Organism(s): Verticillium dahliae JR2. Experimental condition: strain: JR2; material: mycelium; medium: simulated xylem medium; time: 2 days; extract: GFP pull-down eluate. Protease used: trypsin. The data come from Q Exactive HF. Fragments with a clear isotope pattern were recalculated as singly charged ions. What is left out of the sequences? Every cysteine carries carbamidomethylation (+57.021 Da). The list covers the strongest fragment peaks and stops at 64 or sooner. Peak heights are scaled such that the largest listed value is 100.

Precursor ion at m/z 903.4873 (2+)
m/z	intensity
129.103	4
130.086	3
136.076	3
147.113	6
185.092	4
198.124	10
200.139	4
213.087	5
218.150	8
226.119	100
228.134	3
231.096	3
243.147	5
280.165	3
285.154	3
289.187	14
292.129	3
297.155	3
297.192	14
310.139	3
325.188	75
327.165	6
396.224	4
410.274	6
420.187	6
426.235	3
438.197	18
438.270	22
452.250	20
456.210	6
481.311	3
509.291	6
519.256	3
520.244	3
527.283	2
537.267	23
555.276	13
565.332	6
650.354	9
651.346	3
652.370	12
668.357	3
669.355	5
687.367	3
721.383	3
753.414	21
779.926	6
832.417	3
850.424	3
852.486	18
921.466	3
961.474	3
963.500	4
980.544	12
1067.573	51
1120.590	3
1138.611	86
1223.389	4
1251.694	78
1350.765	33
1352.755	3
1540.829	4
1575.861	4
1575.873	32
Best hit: ETPQVIASQVTSLYAAK
Reliability: almost certain, 99%
Close rivals: none found
PTMs: none | Monoisotopic mass: 1804.9571 Da | Precursor error: +1.6 ppm | Bonds covered: 14 of 16 | Observed mass: 1804.960 Da | Termini: one end was not made by the enzyme
Peak assignments:
129.103	4	y1-18
130.086	3	y1-17
136.076	3	Imm-Y
147.113	6	y1
185.092	4	?
198.124	10	int(PQ-28)
200.139	4	y2-18
213.087	5	b2-18
218.150	8	y2
226.119	100	int(PQ)
228.134	3	int(QV)
231.096	3	b2
243.147	5	?
280.165	3	?
285.154	3	?
289.187	14	y3
292.129	3	?
297.155	3	?
297.192	14	?
310.139	3	b3-18
325.188	75	int(PQV)
327.165	6	int(TPQ)
396.224	4	?
410.274	6	?
420.187	6	?
426.235	3	int(TPQV)
438.197	18	b4-18
438.270	22	int(PQVI)
452.250	20	y4
456.210	6	b4
481.311	3	?
509.291	6	?
519.256	3	?
520.244	3	?
527.283	2	a5
537.267	23	b5-18
555.276	13	b5
565.332	6	y5
650.354	9	b6-18
651.346	3	?
652.370	12	y6
668.357	3	b6
669.355	5	?
687.367	3	?
721.383	3	b7-18
753.414	21	y7
779.926	6	y15-17^2+
832.417	3	?
850.424	3	?
852.486	18	y8
921.466	3	?
961.474	3	?
963.500	4	?
980.544	12	y9
1067.573	51	y10
1120.590	3	y11-18
1138.611	86	y11
1223.389	4	?
1251.694	78	y12
1350.765	33	y13
1352.755	3	?
1540.829	4	?
1575.861	4	?
1575.873	32	y15